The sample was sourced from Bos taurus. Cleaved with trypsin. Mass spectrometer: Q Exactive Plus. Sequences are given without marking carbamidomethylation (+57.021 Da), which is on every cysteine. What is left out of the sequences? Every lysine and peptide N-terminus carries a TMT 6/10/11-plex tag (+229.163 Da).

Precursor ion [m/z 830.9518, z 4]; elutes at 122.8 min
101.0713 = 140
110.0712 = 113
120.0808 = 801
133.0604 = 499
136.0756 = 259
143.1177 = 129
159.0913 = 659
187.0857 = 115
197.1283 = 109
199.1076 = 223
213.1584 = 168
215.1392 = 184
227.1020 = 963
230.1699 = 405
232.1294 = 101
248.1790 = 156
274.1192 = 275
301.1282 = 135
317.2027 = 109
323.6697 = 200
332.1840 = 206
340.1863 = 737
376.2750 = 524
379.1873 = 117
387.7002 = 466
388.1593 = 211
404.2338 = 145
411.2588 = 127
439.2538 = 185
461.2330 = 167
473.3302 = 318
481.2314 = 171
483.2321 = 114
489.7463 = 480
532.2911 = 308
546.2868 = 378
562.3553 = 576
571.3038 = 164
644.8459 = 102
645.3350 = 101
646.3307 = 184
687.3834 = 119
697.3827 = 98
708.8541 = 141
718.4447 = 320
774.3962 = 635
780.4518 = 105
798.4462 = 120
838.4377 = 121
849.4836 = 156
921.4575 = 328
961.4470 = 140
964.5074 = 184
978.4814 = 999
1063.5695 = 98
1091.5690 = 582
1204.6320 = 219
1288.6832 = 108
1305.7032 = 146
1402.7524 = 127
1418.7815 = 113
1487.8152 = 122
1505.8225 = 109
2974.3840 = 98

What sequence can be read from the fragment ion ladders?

The precursor sits at m/z 830.9518 with charge 4+, so the neutral mass is 3319.778 Da.

y series from the C-terminal end, starting value H2O + H+ (19.018):
y1 376.2750: +357.2572 = K(+229.16)
y2 562.3553: +186.0803 = W
y 718.4447: +156.0894 = possibly R, or G + V
y 849.4836: +131.0389 = M
y 964.5074: +115.0238 = maybe D
y 1063.5695: +99.0621 = V
y 1402.7524: +339.1829 = an unassigned stretch
Last y ion to whole peptide (MH+): 1918.03 = an unassigned stretch

Stepping through the b ions from the N-terminus, beginning from a proton (1.007):
b1 317.2027: +316.1954 = S with the terminal +229.16
b2 404.2338: +87.0311 = S
b3 532.2911: +128.0573 = Q
b4 646.3307: +114.0396 = N
b5 774.3962: +128.0655 = Q
b6 921.4575: +147.0613 = F
b7 978.4814: +57.0239 = G
b8 1091.5690: +113.0876 = L/I
b10 1305.7032: +214.1342 = possibly L/I + T
b11 1418.7815: +113.0783 = L/I
b12 1505.8225: +87.0410 = S

From b 1505.8225, y 1402.7524 and the neutral mass: 413.22 = an unassigned stretch

The steps fix SSQNQFGL<gap 214.1342>LS<gap 413.22><gap 339.1829>V<gap 115.0238>M<gap 156.0894>WK, where a mass stands for residues that they leave open. L stands for leucine or isoleucine, which have the same mass.

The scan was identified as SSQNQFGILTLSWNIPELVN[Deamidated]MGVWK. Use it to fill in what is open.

214.1342: LT, 214.132 by calculation
413.22: WNI, 413.206 by calculation
339.1829: PEL, 339.179 by calculation
115.0238: N[Deamidated], 115.027 by calculation
156.0894: GV, 156.090 by calculation
The peptide's calculated mass is 3319.768 Da.

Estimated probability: 0.98
What each peak is:
978.4814  b7
227.1020  internal-PE
120.0808  Imm-F
340.1863  internal-IPE
159.0913  Imm-W
774.3962  b5
1091.5690  b8
562.3553  y2
376.2750  y1
230.1699  intact tag
921.4575  b6
718.4447  y4
532.2911  b3
274.1192  internal-SW
199.1076  internal-PE-CO
1204.6320  b9
388.1593  internal-SWN
439.2538  internal-PELV
215.1392  internal-LT
646.3307  b4
964.5074  y6
213.1584  internal-LV
849.4836  y5
1305.7032  b10
404.2338  b2
101.0713  Imm-Q
961.4470  b7-NH3
301.1282  internal-WN
1402.7524  y10
1487.8152  b12-H2O
1418.7815  b11
197.1283  internal-LT-H2O
317.2027  b1
1505.8225  b12
1288.6832  b10-NH3
644.8459  y9-NH3(2+)
1063.5695  y7